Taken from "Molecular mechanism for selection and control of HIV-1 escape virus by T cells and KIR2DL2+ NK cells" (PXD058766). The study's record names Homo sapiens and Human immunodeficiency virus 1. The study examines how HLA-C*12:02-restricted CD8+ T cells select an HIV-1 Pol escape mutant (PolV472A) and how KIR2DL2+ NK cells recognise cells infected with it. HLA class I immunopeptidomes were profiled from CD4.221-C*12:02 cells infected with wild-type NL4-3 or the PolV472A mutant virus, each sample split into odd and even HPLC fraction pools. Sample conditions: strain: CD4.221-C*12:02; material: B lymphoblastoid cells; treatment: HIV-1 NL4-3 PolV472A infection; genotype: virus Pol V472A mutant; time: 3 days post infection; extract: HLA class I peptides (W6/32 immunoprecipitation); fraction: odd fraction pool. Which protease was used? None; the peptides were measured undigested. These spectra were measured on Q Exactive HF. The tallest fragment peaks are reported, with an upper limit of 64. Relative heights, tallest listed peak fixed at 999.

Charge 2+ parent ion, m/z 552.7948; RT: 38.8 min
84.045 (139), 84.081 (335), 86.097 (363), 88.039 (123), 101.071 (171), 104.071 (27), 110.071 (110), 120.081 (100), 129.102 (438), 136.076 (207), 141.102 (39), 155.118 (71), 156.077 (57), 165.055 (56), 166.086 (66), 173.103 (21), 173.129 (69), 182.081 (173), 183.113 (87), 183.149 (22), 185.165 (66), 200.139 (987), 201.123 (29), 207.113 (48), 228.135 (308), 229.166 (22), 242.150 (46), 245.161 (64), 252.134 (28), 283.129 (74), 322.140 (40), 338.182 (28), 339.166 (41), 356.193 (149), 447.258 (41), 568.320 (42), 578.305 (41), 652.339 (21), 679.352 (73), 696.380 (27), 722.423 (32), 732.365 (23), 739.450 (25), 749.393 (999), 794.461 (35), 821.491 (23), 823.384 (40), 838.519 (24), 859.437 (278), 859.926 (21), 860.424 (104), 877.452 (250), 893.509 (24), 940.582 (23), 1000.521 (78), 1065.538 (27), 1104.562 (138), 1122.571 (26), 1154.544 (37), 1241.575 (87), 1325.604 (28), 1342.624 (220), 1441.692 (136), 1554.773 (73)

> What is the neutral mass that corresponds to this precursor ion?
That works out to 1103.575 Da: (m/z − 1.00728) × 2.

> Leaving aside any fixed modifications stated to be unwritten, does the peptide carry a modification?
Modifications to report: none.

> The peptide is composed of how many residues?
9 residues.

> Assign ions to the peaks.
182.081 [y(1)], 283.129 [y(2)], 652.339 [y(5)], 749.393 [y(6)], 877.452 [y(7)], 228.135 [b(2)], 356.193 [b(3)], 732.365 [y(6)-NH3], 859.437 [y(7)-H2O], 860.424 [y(7)-NH3], 338.182 [b(3)-H2O], 339.166 [b(3)-NH3], 200.139 [a(2)], 173.129 [int VT-CO], 183.113 [int VT-H2O], 201.123 [int VT], 242.150 [int IQ], 568.320 [int PNRVT], 84.045 [imm Q-NH3], 86.097 [imm L/I], 101.071 [imm Q], 136.076 [imm Y]

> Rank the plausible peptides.
NIQPNRVTY (very strong, 99%)

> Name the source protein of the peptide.
Leucine-rich PPR motif-containing protein, mitochondrial (LRPPRC, P42704, Homo sapiens), residues 192 to 200.

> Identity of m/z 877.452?
The peak at m/z 877.452 is y(7): the last 7 residues (QPNRVTY), charge 1+.

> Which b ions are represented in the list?
b2 and b3.

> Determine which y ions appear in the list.
y1, y2, y5, y6 and y7.